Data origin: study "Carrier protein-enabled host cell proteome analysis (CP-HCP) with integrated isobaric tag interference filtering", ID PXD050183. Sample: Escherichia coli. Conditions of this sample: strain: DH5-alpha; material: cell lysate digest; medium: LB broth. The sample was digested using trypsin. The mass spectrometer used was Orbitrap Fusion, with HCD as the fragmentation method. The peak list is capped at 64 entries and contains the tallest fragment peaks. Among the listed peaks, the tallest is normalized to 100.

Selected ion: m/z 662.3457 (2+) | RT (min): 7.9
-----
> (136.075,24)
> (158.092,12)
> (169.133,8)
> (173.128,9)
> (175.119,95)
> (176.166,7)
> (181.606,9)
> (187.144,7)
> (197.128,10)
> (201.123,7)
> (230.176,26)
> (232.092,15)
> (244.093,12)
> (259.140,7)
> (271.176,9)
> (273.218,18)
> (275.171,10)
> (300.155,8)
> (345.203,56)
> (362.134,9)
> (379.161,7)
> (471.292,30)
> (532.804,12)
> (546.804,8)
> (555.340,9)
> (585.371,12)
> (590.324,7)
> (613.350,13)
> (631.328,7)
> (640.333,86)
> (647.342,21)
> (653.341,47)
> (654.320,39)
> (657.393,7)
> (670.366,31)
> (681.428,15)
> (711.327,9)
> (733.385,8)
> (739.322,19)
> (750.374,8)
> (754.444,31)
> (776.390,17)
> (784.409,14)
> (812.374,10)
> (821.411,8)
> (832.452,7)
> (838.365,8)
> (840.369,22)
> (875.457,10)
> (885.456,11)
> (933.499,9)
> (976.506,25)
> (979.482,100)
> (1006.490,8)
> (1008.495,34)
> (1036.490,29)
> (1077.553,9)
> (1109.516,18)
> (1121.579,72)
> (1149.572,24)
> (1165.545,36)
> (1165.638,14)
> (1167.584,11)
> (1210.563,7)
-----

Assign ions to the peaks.
175.12 → y1 +R
654.32 → y5
979.48 → y8 +PLD
345.20 → b1 +(+229.16)-D
555.34 → b3 +PL
670.37 → b4 +D
784.41 → b5 +N
885.46 → b6 +T
1149.57 → b8 +YT
158.09 → y1-NH3
259.14 → y2-NH3
1121.58 → a8
653.34 → parent-H2O(2+)
379.16 → int. NTY
136.08 → imm Y

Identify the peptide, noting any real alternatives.
(+229.16)-DPLDNTYTR
Confidence: 99%

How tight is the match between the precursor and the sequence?
With a calculated m/z of 662.3407, the error comes to +7.5 ppm.

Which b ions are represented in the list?
b1, b3, b4, b5, b6 and b8.

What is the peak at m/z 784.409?
m/z 784.409 is due to b5, that is, the first 5 residues (DPLDN), charge 1+.